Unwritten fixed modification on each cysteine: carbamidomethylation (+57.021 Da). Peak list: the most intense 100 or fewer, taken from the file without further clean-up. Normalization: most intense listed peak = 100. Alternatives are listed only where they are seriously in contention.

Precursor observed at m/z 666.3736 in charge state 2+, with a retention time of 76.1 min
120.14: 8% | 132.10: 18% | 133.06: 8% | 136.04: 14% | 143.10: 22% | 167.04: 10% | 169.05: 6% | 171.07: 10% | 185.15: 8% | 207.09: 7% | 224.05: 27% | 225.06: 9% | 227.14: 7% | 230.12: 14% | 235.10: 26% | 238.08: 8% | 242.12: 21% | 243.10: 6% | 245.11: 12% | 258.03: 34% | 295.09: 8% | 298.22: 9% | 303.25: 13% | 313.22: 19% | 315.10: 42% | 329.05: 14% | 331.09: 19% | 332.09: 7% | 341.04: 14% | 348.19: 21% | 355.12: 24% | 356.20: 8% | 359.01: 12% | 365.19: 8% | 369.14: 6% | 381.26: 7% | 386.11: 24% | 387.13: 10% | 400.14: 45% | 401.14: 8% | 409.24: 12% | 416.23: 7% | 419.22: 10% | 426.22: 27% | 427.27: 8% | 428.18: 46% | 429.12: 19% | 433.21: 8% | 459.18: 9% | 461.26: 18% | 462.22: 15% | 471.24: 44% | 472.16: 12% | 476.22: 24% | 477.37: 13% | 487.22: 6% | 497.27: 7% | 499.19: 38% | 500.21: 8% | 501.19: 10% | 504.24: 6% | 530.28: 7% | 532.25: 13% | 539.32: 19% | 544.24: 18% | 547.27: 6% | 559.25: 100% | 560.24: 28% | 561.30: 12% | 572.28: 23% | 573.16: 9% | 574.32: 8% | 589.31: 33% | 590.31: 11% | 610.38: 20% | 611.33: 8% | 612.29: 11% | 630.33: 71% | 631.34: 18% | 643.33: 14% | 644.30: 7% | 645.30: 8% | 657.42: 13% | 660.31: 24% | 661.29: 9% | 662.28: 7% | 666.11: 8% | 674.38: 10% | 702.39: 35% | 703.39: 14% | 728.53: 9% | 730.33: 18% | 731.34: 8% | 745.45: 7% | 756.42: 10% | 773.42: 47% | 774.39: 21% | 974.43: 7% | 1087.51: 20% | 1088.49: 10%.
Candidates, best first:
1) YALQLLAPCGIL (0.99)
PTMs: only the fixed ones
Formula: C62H102N14O16S
Mass error: +0.6 ppm
Matched intensity: 37%
Cleavages seen: 9 of 11
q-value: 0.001
From protein: RuvB-like protein 1 (RVB1, Q03940)
Position in protein: 414-425
Termini: one end was not made by the enzyme
Order not fixed by the main ion series: Y1-A2, C9-G10
Peak identities: y5 559.25, y6 630.33, b7 773.42, b6 702.39, b5 589.31, y5 13C 560.24, b2 235.10, b4 476.22, b5-NH3 572.28, b3 348.19, b7 13C 774.39, b10 1087.51, y6 13C 631.34, y1 132.10, y4 462.22, b6 13C 703.39, precursor-H2O^2+ 657.42, y2 245.11, b5 13C 590.31, b10 13C 1088.49, b7-NH3 756.42, b4-NH3 459.18, b5-NH3 13C 573.16, a2 207.09, y2-H2O 227.14, a7 745.45

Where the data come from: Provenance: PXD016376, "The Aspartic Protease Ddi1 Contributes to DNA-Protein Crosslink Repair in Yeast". The material is from Saccharomyces cerevisiae. The sample: material: chromatin fraction. Protease for the digest: trypsin. The mass spectrometer used was Orbitrap Fusion, with HCD as the fragmentation method. The fragment scans are low resolution (about ±0.5 m/z).